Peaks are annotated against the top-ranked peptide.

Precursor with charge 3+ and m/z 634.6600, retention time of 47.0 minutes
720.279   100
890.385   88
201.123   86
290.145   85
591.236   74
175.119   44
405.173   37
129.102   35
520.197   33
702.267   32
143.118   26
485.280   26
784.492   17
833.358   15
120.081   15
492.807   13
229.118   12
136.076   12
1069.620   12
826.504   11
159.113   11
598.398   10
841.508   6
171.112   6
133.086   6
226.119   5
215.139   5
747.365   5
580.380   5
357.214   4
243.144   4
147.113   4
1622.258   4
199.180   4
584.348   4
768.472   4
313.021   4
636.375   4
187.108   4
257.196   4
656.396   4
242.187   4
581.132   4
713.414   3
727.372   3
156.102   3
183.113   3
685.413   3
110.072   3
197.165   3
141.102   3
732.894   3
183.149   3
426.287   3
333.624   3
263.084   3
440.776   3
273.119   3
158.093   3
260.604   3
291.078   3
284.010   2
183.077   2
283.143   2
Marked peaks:
175.119,y1 +R
290.145,y2 +D
405.173,y3 +D
520.197,y4 +D
260.604,y4^2+
591.236,y5 +A
720.279,y6 +E
833.358,y7 +I
890.385,y8 +G
229.118,b2 +DI
357.214,b3 +K
598.398,b5 +KI
826.504,b7 +LD
1069.620,b10 +SVG
158.093,y1-17
273.119,y2-17
702.267,y6-18
580.380,b5-18
201.123,a2
143.118,int GI-28
159.113,int SV-28
171.112,int GI
187.108,int SV
242.187,int IK
257.196,int KK
Candidate: DIKKILDSVGIEADDDR
Probability correct: 90%
Could also be: none
Calculated mass: 1900.9742 Da
Bonds covered: 12 of 16
Protein: Large ribosomal subunit protein P2 (RPLP2, P05387)
Taxon: Homo sapiens

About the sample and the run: The specimen is from Homo sapiens. Protease used: trypsin. Ions fragmented via HCD.